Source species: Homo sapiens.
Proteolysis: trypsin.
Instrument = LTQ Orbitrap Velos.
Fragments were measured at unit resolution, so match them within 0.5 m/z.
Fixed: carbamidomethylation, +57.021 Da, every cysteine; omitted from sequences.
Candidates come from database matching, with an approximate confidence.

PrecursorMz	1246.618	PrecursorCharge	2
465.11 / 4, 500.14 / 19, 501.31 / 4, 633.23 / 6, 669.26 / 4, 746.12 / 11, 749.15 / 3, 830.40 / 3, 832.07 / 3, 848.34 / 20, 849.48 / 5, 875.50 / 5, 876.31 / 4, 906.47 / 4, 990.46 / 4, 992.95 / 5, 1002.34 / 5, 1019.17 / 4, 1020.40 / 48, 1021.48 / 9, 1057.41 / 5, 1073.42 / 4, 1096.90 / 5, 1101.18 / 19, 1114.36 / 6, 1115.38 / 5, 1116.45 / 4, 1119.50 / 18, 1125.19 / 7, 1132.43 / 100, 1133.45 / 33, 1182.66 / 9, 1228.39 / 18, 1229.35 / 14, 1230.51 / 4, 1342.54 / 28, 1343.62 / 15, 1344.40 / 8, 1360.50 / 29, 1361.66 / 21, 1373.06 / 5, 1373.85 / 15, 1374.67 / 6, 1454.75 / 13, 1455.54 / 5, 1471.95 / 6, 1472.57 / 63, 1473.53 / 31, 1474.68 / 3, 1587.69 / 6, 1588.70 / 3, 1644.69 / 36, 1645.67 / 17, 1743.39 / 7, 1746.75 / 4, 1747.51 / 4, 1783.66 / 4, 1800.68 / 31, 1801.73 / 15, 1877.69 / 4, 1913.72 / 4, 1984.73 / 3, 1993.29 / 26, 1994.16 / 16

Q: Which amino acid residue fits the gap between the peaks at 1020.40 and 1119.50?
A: Measured gap 99.10 versus residue mass 99.07: a match to valine (V).

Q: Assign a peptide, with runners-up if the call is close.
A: YKSEALGVGDVKLPCEMDAQGPK
Confidence: 0.98

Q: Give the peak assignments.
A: 500.14 y5, 501.31 y5 13C, 746.12 y7, 749.15 b7, 830.40 b8-H2O, 848.34 b8, 849.48 b8 13C, 875.50 y8, 992.95 y19^2, 1002.34 b10-H2O, 1020.40 b10, 1021.48 b10 13C, 1057.41 y20^2, 1101.18 y21^2, 1114.36 y10-H2O, 1119.50 b11, 1132.43 y10, 1133.45 y10 13C, 1228.39 y11-NH3, 1229.35 y11-NH3 13C, 1342.54 b13-H2O, 1360.50 b13, 1361.66 b13 13C, 1373.85 y12, 1374.67 y12 13C, 1454.75 y13-H2O, 1472.57 y13, 1473.53 y13 13C, 1587.69 y14, 1588.70 y14 13C, 1644.69 y15, 1645.67 y15 13C, 1746.75 b16, 1783.66 y17-NH3, 1800.68 y17, 1801.73 y17 13C, 1877.69 b17, 1913.72 y18, 1984.73 y19

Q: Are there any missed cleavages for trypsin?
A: 2, C-terminal to K2 and K12.

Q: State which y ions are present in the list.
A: y5, y7, y8, y10, y12, y13, y14, y15, y17, y18, y19, y20 and y21.

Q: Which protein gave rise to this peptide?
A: Testin (TES, Q9UGI8), residues 182 to 204.

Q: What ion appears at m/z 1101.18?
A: At m/z 1101.18 the ion is y21^2, which denotes the last 21 residues (SEALGVGDVKLPCEMDAQGPK), charge 2+.